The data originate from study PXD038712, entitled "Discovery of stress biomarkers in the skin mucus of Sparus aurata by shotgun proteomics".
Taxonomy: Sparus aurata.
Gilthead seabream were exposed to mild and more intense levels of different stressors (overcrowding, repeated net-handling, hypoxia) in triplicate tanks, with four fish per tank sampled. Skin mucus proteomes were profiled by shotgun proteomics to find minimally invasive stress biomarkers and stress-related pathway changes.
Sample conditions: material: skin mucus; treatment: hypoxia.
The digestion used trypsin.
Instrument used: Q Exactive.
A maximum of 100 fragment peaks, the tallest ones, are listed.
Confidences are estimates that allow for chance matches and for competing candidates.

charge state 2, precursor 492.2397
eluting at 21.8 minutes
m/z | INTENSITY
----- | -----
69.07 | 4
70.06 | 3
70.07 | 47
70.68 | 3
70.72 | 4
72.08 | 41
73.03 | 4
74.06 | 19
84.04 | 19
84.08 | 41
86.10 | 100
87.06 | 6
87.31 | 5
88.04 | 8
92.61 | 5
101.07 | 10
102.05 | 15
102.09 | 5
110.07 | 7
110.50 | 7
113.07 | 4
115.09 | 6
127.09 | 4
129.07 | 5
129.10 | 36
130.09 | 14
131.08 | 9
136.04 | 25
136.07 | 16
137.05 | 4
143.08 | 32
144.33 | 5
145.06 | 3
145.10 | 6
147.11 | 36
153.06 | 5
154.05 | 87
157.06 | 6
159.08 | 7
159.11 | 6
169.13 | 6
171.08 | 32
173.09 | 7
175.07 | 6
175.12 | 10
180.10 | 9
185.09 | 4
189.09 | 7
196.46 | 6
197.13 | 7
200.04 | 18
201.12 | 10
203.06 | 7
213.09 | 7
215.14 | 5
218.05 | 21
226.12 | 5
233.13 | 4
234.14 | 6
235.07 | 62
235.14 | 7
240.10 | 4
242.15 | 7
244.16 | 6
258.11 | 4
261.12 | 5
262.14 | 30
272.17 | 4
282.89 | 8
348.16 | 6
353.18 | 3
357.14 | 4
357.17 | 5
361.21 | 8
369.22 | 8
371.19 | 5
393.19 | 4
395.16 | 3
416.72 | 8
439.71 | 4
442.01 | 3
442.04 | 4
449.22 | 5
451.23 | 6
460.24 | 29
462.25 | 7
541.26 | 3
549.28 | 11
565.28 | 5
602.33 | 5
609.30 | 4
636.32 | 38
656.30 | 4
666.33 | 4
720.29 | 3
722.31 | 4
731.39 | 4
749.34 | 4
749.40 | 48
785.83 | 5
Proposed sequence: SM(+15.99)LSSTVDK
Confidence: very high
Modified residues: oxidation on M2 | Molecular formula: C39H70N10O17S | Theoretical neutral mass: 982.4641 Da | Bond coverage: 7 of 8 | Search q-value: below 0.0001 | Protein: MAP/microtubule affinity-regulating kinase 3 (MARK2, A0A671TNB3) | Protein's organism: Sparus aurata | Residues whose order the peaks leave open: S1-M2
Fragment assignments: Imm-V = 72.08, Imm-T = 74.06, Imm-K-NH3 = 84.08, Imm-L/I = 86.10, Imm-D = 88.04, y_1-H2O = 129.10, y_1-NH3 = 130.09, y_1 = 147.11, b_2-CH4SO = 171.08, b_2 = 235.07, y_2 = 262.14, b_3 = 348.16, y_3 = 361.21, b_4-CH4SO = 371.19, y_8-H2O++ = 439.71, precursor-CH4SO++ = 460.24, y_4 = 462.25, y_5 = 549.28, y_6 = 636.32, y_7-H2O = 731.39, y_7 = 749.40